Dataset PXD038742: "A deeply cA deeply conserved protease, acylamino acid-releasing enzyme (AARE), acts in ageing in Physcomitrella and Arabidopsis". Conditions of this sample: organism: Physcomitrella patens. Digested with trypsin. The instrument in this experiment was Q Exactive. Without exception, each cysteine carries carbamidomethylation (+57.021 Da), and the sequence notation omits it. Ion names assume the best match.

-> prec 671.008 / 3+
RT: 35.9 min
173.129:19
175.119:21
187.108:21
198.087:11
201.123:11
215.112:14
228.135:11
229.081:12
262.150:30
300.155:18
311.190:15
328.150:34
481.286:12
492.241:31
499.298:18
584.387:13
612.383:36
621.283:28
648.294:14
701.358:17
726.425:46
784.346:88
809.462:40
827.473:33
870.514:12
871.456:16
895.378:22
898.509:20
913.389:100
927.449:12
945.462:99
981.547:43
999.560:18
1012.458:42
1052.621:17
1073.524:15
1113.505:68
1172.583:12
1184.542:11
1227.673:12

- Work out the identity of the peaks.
  int. TV-28 173.129
y1 175.119
int. TV 201.123
int. IN 228.135
y2 262.150
b5-18 481.286
y4 492.241
b5 499.298
a6 584.387
b6 612.383
y5 621.283
b7 726.425
y6 784.346
b8-18 809.462
b8 827.473
a9 870.514
y7-18 895.378
b9 898.509
y7 913.389
b10-18 981.547
b10 999.560
y8 1012.458
y9 1113.505
y10 1184.542
b12 1227.673

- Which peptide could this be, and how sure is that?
  ARGITINTATVEYETESR [confident]